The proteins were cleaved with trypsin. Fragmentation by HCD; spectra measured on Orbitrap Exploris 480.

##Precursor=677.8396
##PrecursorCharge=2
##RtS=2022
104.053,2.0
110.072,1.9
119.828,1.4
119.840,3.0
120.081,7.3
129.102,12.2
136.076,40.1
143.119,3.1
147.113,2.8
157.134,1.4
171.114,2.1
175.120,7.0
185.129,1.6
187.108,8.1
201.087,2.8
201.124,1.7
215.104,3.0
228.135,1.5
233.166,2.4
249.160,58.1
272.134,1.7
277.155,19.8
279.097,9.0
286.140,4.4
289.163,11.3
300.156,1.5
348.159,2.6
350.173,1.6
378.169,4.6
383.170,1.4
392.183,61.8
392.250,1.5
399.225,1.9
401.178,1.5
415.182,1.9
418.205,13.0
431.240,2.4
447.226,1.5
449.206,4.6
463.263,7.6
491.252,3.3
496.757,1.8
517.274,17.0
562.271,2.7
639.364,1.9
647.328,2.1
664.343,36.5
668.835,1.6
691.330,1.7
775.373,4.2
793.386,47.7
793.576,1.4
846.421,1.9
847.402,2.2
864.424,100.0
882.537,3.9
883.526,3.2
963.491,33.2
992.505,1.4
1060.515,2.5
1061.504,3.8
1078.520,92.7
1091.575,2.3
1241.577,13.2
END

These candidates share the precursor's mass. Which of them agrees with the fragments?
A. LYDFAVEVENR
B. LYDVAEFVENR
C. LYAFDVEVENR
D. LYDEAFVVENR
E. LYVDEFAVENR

Result: B, LYDVAEFVENR.

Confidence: 99%
Explained peaks: imm. F at 120.08 | imm. Y at 136.08 | internal VA-CO at 143.12 | internal VA at 171.11 | y1 at 175.12 | internal DV-CO at 187.11 | internal AE at 201.09 | internal DV at 215.10 | a2 at 249.16 | y2-NH3 at 272.13 | b2 at 277.16 | internal YD at 279.10 | internal DVA at 286.14 | y2 at 289.16 | internal VAE at 300.16 | internal YDV at 378.17 | b3 at 392.18 | y3-NH3 at 401.18 | internal DVAE at 415.18 | y3 at 418.21 | internal VAEF at 447.23 | internal YDVA at 449.21 | b4 at 491.25 | y4 at 517.27 | y5 at 664.34 | parent-H2O²⁺ at 668.84 | b6 at 691.33 | y6-H2O at 775.37 | y6 at 793.39 | y7-NH3 at 847.40 | y7 at 864.42 | y8 at 963.49 | y9-H2O at 1060.52 | y9 at 1078.52 | y10 at 1241.58